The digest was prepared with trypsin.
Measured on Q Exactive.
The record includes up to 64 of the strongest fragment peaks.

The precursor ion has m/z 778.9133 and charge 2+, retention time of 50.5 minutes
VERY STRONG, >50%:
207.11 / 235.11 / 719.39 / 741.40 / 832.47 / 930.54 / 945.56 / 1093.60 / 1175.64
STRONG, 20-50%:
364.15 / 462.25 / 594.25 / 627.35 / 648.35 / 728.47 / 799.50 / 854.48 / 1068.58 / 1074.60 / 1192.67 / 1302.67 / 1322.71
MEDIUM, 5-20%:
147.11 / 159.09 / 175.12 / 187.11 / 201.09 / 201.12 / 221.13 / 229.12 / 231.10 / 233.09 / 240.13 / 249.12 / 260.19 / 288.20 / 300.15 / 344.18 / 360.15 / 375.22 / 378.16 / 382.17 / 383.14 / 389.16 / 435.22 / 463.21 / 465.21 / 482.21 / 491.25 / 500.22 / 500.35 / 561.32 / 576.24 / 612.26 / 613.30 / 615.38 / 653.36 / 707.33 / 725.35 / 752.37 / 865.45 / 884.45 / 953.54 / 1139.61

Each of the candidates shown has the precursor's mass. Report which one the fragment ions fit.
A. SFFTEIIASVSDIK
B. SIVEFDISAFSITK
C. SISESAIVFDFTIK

SFFTEIIASVSDIK, choice A. Number of matched b and y ions: 16 for A, 2 for B and 3 for C.

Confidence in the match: very strong
Identified fragments: 147.11 y(1), 201.12 internal DI-CO, 207.11 a(2), 221.13 internal FT-CO, 229.12 internal DI, 235.11 b(2), 249.12 internal FT, 260.19 y(2), 344.18 internal TEI, 360.15 internal FTE-H2O, 375.22 y(3), 378.16 internal FTE, 382.17 b(3), 389.16 internal SVSD, 462.25 y(4), 465.21 b(4)-H2O, 491.25 internal FTEI, 561.32 y(5), 594.25 b(5)-H2O, 612.26 b(5), 648.35 y(6), 707.33 b(6)-H2O, 719.39 y(7), 725.35 b(6), 832.47 y(8), 945.56 y(9), 1074.60 y(10), 1175.64 y(11), 1322.71 y(12)